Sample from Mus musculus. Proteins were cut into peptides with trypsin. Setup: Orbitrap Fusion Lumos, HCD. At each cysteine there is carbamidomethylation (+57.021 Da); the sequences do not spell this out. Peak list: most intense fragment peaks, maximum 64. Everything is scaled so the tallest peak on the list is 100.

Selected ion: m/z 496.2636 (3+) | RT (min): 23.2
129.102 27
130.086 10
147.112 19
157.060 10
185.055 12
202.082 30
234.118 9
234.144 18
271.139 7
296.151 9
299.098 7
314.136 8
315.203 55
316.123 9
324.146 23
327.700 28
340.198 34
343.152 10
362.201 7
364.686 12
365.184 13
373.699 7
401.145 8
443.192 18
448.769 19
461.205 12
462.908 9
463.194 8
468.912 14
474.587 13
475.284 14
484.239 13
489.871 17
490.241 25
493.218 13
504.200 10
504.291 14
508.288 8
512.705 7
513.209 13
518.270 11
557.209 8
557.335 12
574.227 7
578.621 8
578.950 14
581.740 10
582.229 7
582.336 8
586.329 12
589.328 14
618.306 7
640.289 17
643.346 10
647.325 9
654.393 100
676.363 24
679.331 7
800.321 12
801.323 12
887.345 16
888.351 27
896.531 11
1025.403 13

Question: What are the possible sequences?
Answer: SNNFQK(gg)PK(gg)PAK 90%

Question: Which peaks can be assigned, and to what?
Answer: 129.102 = y1-H2O | 130.086 = y1-NH3 | 147.112 = y1 | 185.055 = b2-NH3 | 202.082 = b2 | 299.098 = b3-NH3 | 315.203 = y3 | 316.123 = b3 | 327.700 = y5^2 | 448.769 = y6^2 | 463.194 = b4 | 504.291 = y7-NH3^2 | 508.288 = internal-PK(gg)PA | 518.270 = internal-FQK(gg) | 557.335 = y4 | 574.227 = b5-NH3 | 582.336 = internal-K(gg)PK(gg) | 586.329 = y8^2 | 643.346 = y9^2 | 654.393 = y5 | 896.531 = y6